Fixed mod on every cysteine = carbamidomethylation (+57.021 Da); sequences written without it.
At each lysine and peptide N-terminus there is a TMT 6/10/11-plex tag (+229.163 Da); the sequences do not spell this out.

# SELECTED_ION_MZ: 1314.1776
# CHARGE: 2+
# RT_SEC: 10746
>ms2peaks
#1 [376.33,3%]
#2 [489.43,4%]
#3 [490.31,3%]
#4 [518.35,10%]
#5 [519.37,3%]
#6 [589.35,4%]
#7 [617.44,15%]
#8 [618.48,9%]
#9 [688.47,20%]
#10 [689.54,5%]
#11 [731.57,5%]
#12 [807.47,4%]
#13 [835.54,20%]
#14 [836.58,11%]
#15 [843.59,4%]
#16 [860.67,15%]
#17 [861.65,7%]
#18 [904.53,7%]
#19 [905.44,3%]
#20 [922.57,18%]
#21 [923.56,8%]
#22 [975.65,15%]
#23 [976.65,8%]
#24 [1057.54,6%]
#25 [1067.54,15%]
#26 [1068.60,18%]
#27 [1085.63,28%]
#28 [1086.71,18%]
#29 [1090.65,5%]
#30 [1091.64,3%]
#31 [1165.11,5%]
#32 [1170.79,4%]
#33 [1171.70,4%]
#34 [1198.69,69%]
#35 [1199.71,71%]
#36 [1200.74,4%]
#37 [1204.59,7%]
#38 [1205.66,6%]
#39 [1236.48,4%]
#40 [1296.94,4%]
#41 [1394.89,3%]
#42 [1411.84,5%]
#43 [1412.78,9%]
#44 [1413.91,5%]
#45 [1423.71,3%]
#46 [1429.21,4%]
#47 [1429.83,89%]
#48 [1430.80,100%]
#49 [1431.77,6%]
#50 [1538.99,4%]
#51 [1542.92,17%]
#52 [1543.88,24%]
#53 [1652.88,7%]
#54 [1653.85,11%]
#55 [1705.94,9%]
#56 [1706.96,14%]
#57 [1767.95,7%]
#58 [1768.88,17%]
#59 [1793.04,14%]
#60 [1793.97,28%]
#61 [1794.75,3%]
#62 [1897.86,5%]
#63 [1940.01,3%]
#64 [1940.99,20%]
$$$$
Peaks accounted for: y1 = 376.33 | y2 = 489.43 | b2 = 518.35 | b2 M+1 = 519.37 | a3 = 589.35 | b3 = 617.44 | y3 = 618.48 | b4 = 688.47 | b4 M+1 = 689.54 | y4 = 731.57 | a5 = 807.47 | b5 = 835.54 | b5 M+1 = 836.58 | y5-NH3 = 843.59 | y5 = 860.67 | y5 M+1 = 861.65 | b6-H2O = 904.53 | b6 = 922.57 | b6 M+1 = 923.56 | y6 = 975.65 | y6 M+1 = 976.65 | a7 = 1057.54 | b7-H2O = 1067.54 | b7-NH3 = 1068.60 | b7 = 1085.63 | b7 M+1 = 1086.71 | y7 = 1090.65 | y7 M+1 = 1091.64 | a8 = 1170.79 | b8 = 1198.69 | y8 = 1204.59 | y8 M+1 = 1205.66 | y10-H2O = 1411.84 | y10-NH3 = 1412.78 | y10-NH3 M+1 = 1413.91 | b10 = 1423.71 | y10 = 1429.83 | y10 M+1 = 1430.80 | y11 = 1542.92 | b12 = 1652.88 | y12 = 1705.94 | b13 = 1767.95 | y13 = 1793.04 | y14 = 1940.01
Peptide candidates:
1. CQVAFSYLPQNDDELELK	confident, 99%
PTMs: only the fixed ones
Elemental formula: C111[13C]8H185N25[15N]2O37S
Precursor error: +2.0 ppm
Protein: SH3 domain-containing kinase-binding protein 1 (SH3KBP1, Q96B97)
Location: 103-120
Neutral mass: 2626.341 Da
Order taken from the database: C1-Q2, P9-Q10

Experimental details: Species sampled: Homo sapiens. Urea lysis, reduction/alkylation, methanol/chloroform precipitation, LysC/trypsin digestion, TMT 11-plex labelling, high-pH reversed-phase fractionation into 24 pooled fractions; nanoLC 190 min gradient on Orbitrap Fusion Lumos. Sample details: run type: fraction series; strain: Jurkat; material: cells; health: T-cell acute lymphoblastic leukemia cell line; time: 4 hours; tmt channels: vehicle (DMSO) x3, ALV1 1 µM, ALV2 1 µM; fraction: 16. Proteolytic enzyme: trypsin. Note that the data were acquired on Orbitrap Fusion Lumos with CID fragmentation. Expect fragment mass errors of up to 0.5 m/z.